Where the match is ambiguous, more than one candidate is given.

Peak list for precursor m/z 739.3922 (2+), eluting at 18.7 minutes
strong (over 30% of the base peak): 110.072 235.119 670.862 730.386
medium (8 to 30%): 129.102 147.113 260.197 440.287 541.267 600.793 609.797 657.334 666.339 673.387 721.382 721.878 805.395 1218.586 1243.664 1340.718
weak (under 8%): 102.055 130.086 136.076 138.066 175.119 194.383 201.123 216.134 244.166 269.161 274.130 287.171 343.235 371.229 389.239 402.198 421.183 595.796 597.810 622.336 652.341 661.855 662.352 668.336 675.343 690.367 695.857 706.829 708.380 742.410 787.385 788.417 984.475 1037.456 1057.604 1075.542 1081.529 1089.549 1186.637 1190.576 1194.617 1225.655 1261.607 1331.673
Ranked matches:
1. HPGELRN[Deamidated]GQVEIK | almost certain, 99%
Molecular formula: C63H104N20O21
Share of listed intensity explained: 81%
Protein: C4b-binding protein alpha chain (C4BPA, P04003)
Peak labels:
730.39 precursor-H2O++
670.86 y12++
235.12 b2+
110.07 Imm-H
1243.66 y11+
129.10 y1-H2O+
609.80 b11++
1340.72 y12+
666.34 b12++
147.11 y1+
673.39 y6+
260.20 y2+
805.40 b7+
1218.59 b11+
600.79 b11-H2O++
657.33 b12-H2O++
130.09 y1-NH3+
788.42 y7+
690.37 b6+
1057.60 y9+
389.24 y3+
274.13 b3-H2O+
622.34 y11++
1089.55 b10+
1331.67 b12+
787.39 b7-H2O+
662.35 y12-NH3++
668.34 int(PGELRN[Deamidated])
1186.64 y10+
661.86 y12-H2O++
371.23 y3-H2O+
1225.66 y11-H2O+
421.18 b4+
102.06 Imm-E

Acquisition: Biological source: Homo sapiens. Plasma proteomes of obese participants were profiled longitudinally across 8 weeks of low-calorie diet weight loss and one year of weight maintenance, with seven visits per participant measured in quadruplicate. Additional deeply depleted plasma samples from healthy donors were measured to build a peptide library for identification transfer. Sample conditions: material: blood plasma; clinical group: obesity; extract: undepleted plasma digest. Proteolysis was carried out with trypsin. Precursor fragmentation: HCD.